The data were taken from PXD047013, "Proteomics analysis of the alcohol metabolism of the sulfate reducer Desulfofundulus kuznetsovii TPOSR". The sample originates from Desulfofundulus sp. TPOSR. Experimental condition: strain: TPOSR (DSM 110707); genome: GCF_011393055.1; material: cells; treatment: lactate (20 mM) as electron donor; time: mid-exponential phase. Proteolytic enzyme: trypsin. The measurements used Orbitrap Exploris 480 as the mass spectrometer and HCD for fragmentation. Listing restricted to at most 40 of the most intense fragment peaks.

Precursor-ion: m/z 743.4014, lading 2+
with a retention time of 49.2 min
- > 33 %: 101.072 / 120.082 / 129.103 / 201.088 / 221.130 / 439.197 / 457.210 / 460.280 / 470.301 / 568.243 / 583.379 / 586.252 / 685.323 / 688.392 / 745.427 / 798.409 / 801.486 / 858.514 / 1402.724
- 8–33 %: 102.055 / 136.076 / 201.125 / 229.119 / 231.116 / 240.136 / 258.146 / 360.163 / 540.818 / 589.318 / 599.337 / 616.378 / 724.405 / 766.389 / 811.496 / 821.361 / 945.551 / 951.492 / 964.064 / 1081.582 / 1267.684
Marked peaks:
y4 460.28
y5 +E 589.32
y6 +V 688.39
y7 +I 801.49
b4 457.21
b5 +E 586.25
b6 +V 685.32
b7 +I 798.41
b11 1267.68
y2-H2O 201.09
b4-H2O 439.20
b5-H2O 568.24
internal EV-CO 201.13
internal EV 229.12
internal EK-H2O 240.14
internal EK 258.15
internal IVEK 470.30
imm Q 101.07
imm E 102.06
imm F 120.08
Match: (-17.03)-QPFTEVIVEKIEA 99%
Modifications: cyclisation to pyroglutamate on the N-terminus; Chemical formula: C69H108N14O22; Theoretical neutral mass: 1484.7763 Da; Precursor error: +8.1 ppm; Protein: Large ribosomal subunit protein bL21 (rplU, A0A1M6FIA6); Measured neutral mass: 1484.788 Da